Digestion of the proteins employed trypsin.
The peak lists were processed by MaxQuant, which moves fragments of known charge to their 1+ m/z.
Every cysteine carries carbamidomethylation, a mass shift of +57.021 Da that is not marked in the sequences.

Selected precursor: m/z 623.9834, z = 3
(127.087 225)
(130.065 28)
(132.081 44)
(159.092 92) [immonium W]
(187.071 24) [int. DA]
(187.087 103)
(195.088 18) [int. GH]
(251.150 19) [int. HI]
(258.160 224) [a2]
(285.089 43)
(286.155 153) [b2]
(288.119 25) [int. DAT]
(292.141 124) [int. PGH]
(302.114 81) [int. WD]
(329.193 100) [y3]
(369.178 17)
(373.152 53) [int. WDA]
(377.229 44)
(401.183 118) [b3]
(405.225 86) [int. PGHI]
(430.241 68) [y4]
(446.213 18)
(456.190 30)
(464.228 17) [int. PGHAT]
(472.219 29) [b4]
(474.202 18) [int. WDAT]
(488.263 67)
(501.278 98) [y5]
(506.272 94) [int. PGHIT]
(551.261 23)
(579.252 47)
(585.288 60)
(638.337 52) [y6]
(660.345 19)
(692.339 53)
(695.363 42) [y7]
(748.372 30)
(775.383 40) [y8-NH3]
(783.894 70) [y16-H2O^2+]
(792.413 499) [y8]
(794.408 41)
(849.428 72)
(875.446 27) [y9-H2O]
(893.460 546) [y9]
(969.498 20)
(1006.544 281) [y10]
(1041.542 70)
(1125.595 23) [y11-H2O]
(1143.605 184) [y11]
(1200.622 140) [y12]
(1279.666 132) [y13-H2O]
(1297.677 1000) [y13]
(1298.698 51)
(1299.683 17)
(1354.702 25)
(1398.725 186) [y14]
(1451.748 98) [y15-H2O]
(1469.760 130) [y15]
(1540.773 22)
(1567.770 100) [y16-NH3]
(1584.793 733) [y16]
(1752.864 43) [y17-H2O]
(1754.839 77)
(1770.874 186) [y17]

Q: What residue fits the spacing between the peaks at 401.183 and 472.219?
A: The match is alanine (A): gap 71.036, residue mass 71.037.

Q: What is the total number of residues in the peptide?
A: Number of residues: 18.

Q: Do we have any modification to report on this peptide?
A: None to report.

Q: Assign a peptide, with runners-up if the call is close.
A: VWDATPGHITPGHATPGR, probability 0.99

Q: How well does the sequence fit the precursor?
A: +0.1 ppm, based on a calculated m/z of 623.9833.

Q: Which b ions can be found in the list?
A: b2, b3 and b4.